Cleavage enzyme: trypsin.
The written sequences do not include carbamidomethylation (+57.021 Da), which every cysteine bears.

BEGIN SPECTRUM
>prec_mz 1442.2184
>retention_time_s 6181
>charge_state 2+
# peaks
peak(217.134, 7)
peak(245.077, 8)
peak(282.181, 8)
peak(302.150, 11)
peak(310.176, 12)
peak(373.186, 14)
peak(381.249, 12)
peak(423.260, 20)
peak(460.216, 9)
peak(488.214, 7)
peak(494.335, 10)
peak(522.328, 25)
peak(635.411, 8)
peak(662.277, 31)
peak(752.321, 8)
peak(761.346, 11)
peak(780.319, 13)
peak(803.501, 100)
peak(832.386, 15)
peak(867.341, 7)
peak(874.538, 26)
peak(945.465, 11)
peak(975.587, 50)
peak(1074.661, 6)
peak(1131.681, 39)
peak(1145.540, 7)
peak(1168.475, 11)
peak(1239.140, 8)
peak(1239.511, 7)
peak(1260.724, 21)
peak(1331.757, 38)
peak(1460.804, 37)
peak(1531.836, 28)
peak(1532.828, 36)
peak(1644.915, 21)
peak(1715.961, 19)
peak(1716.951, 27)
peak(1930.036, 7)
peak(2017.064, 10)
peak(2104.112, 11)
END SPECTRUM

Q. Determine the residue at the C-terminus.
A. Lysine (K).

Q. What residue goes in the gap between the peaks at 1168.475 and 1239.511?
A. Here the gap is 71.036, a match for alanine (A) with its residue mass of 71.037.

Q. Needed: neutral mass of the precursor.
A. Subtract 1.00728 from the m/z and multiply the result by 2: 2882.422 Da.

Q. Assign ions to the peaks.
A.
  310.176 y2 +YK
  423.260 y3 +L
  522.328 y4 +V
  635.411 y5 +I
  803.501 y7 +PA
  874.538 y8 +A
  975.587 y9 +T
  1074.661 y10 +V
  1131.681 y11 +G
  1260.724 y12 +E
  1331.757 y13 +A
  1460.804 y14 +E
  1531.836 y15 +A
  1644.915 y16 +L
  1715.961 y17 +A
  1930.036 y19 +DV
  2017.064 y20 +S
  2104.112 y21 +S
  245.077 b2 +DE
  780.319 b7
  867.341 b8 +S
  1168.475 b11 +SDV
  1239.511 b12 +A
  752.321 a7
  282.181 internal-PAI
  302.150 internal-PFG
  373.186 internal-PFGA
  381.249 internal-PAIV
  460.216 internal-PFGAS
  494.335 internal-PAIVL
  1532.828 y15 iso1
  1716.951 y17 iso1

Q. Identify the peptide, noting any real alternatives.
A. DEYPFGASSDVALAEAEGVTAPAIVLYK (confident)